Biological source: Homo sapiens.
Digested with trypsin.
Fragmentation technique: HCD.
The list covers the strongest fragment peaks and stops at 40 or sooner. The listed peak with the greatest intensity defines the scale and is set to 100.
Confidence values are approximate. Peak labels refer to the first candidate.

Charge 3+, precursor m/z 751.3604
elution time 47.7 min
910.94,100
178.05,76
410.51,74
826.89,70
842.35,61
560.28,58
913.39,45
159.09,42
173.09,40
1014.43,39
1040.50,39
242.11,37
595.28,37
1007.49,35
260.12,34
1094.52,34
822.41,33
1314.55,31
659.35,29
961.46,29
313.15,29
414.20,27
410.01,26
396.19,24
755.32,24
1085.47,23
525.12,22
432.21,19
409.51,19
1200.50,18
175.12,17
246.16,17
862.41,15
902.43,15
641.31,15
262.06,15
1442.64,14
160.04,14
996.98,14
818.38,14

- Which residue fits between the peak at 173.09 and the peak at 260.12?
  Peak-to-peak difference 87.03; matches serine (S), residue mass 87.03.

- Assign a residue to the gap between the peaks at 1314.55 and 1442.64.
  The gap comes to 128.09. The residue that fits is lysine (K), residue mass 128.09.

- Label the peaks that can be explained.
  * 175.12 = y1 +R
* 595.28 = y5
* 755.32 = y6 +C[Carbamidomethyl]
* 842.35 = y7 +S
* 913.39 = y8 +A
* 1014.43 = y9 +T
* 1085.47 = y10 +A
* 1200.50 = y11 +D
* 1314.55 = y12 +N
* 1442.64 = y13 +K
* 826.89 = y15 2+ +PL
* 862.41 = y16 2+ +A
* 910.94 = y17 2+ +P
* 961.46 = y18 2+ +T
* 996.98 = y19 2+ +A
* 1040.50 = y20 2+ +S
* 173.09 = b2 +TA
* 260.12 = b3 +S
* 432.21 = b5 +AT
* 818.38 = y15-NH3 2+
* 902.43 = y17-NH3 2+
* 242.11 = b3-H2O
* 313.15 = b4-H2O
* 414.20 = b5-H2O

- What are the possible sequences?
  TASATPAPLKNDATASC[Carbamidomethyl]GFSER
Match confidence: 0.99

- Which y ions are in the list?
  y1, y5, y6, y7, y8, y9, y10, y11, y12, y13, y15, y16, y17, y18, y19 and y20.

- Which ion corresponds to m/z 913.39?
  m/z 913.39 is assigned as y8, that is, the last 8 residues (ASCGFSER), charge 1+.

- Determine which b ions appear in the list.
  b2, b3 and b5.

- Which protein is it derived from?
  Methylcytosine dioxygenase TET1 (TET1, Q8NFU7), residues 1854 to 1875.